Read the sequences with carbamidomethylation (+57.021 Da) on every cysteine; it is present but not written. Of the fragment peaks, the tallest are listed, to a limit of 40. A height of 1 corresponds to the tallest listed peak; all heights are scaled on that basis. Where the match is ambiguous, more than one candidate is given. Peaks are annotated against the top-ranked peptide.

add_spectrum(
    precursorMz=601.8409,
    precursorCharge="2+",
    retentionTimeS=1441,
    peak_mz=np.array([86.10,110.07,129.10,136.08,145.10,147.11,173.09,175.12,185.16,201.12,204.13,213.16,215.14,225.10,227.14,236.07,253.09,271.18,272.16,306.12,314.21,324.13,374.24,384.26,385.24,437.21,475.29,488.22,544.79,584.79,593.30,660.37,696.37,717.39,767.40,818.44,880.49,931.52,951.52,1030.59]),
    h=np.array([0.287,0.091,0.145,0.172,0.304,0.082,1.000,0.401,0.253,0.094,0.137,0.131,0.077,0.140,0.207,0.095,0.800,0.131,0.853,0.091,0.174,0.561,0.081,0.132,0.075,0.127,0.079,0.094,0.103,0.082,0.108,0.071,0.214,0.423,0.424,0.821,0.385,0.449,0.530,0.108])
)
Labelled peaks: 86.10 (immonium L/I); 129.10 (y1-H2O); 145.10 (a2); 147.11 (y1); 173.09 (b2); 185.16 (internal VI-CO); 204.13 (y2); 213.16 (internal VI); 215.14 (internal IT); 272.16 (b3); 314.21 (internal VIT); 374.24 (y4); 385.24 (b4); 475.29 (y5); 660.37 (y7); 717.39 (y8); 818.44 (y9); 931.52 (y10); 1030.59 (y11)
Top hit: TAVITGANTGIGK (99%)
Theoretical neutral mass: 1201.6667 Da
Matched intensity: 53%
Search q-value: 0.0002
Residues the ladder does not order: T1-A2, A7-N8, G10-I11
Another precursor seems to contribute: DHALASYSAIR (2+), giving 175.12 (y1); 253.09 (b2); 324.13 (b3); 437.21 (b4); 696.37 (y6); 767.40 (y7); 880.49 (y8); 951.52 (y9)

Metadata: Taxon: Psylliodes chrysocephalus. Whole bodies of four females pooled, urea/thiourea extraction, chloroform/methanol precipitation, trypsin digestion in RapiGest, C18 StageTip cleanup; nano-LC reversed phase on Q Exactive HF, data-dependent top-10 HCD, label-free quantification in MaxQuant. The proteins underwent trypsin digestion. The fragments were produced by HCD.